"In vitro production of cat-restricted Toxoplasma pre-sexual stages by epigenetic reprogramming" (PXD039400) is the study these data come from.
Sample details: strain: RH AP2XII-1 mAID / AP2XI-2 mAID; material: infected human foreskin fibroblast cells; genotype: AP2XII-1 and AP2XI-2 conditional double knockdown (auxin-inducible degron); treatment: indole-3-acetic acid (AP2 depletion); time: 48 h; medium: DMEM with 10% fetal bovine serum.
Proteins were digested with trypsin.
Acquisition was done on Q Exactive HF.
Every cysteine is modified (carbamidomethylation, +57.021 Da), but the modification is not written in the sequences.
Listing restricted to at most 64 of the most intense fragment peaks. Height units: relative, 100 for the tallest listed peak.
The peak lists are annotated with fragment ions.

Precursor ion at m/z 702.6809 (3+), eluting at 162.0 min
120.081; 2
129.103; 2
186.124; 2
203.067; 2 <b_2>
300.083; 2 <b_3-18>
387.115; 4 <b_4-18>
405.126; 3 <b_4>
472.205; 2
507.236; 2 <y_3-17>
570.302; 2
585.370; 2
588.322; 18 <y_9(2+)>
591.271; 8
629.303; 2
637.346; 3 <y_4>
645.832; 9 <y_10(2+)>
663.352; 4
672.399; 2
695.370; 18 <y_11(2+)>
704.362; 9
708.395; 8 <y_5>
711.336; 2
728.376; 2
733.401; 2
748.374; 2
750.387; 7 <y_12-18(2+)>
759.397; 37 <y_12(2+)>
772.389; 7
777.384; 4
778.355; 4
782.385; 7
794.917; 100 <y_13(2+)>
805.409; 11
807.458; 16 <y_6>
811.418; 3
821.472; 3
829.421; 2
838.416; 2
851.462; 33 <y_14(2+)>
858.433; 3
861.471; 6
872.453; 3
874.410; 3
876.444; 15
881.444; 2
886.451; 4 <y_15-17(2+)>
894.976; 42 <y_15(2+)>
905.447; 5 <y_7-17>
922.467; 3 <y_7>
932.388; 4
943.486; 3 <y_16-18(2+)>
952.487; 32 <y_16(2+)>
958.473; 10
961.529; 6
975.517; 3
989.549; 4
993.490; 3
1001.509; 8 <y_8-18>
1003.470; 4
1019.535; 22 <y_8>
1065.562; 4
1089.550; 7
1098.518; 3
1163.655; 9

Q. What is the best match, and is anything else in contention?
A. DSDSLAQVDRPDVALWYR
Posterior probability: 0.99

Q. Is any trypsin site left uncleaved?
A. No.

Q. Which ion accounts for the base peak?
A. That's y_13(2+) at m/z 794.917, in other words the last 13 residues (AQVDRPDVALWYR), charge 2+.